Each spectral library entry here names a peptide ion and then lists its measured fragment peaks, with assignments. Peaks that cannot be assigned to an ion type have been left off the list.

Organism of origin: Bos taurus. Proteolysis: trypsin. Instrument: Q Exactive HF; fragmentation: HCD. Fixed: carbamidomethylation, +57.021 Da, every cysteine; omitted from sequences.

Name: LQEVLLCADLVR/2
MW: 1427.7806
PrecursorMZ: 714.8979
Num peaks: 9
175.119 93 y1
225.122 41 b2-NH3
242.149 100 b2
371.191 39 b3
733.362 60 y6
846.444 88 y7
959.530 63 y8
1058.601 35 y9
1187.634 78 y10
Reliability: 99%

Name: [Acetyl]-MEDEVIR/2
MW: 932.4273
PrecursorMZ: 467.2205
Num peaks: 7
146.063 56 a1
175.119 100 y1
288.200 32 y2
387.273 43 y3
516.312 43 y4
631.342 65 y5
760.387 58 y6
Reliability: 99%

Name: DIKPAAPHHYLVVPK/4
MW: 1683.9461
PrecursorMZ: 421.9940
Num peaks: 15
147.113 29 y1
201.123 100 a2
226.155 19 y2-H2O
229.118 47 b2
240.135 6 PAA internal
244.166 100 y2
297.194 7 KPA internal
343.233 13 y3
368.230 6 KPAA internal
372.178 9 PHH internal
442.303 14 y4
525.306 14 b5
718.452 5 y6
747.390 6 PHHYLV internal
830.451 10 b8
Reliability: 99%

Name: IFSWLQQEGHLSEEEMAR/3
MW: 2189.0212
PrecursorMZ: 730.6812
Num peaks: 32
159.092 17 imm(W)
175.119 28 y1
233.165 100 a2
235.107 5 FS internal
242.149 8 LQ internal
246.123 12 SW-CO internal
261.160 40 b2
274.119 36 SW internal
330.179 9 b3-H2O
348.190 10 b3
377.196 8 y3
387.201 11 SWL internal
506.247 6 y4
516.258 6 b4-H2O
635.281 9 y5
699.803 7 y12-NH3^2
763.336 9 y13-H2O^2
763.826 18 y13-NH3^2
764.316 10 y6
772.340 9 y13^2
828.887 13 y14^2
851.357 35 y7
921.926 5 y15^2
922.422 7 y15^2 M+1
956.923 6 y16-NH3^2
964.441 22 y8
965.443 40 y16^2
1101.496 13 y9
1158.528 21 y10
1287.552 14 y11
1415.607 11 y12
1543.659 7 y13
Reliability: 99%